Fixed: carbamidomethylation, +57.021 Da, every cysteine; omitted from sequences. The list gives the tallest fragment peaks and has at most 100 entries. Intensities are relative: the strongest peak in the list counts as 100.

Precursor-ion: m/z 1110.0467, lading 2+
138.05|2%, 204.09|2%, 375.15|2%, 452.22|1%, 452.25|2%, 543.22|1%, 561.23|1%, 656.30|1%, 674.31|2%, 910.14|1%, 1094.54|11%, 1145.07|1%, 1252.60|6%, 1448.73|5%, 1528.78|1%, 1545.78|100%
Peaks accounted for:
1094.54  y10
1252.60  y12
1448.73  y14
1545.78  y15
674.31  b6
656.30  b6-H2O
375.15  int SSEA
452.25  int PPVGT
Likeliest peptide: ISSEAWPPVGTPPSSESEPVR[+10.0083]
Reliability: 0.60

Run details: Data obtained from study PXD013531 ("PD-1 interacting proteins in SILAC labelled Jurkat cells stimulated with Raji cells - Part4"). Material from Homo sapiens was analysed. Recorded for this sample: strain: Jurkat T cells with heavy-labelled Raji B cells; material: PD-1-OST affinity-purified complexes from cell lysate; extract: Strep-Tactin affinity purification. enzyme=trypsin. Note that the instrument was Orbitrap Fusion Lumos. The peak lists were processed by MaxQuant, which moves fragments of known charge to their 1+ m/z.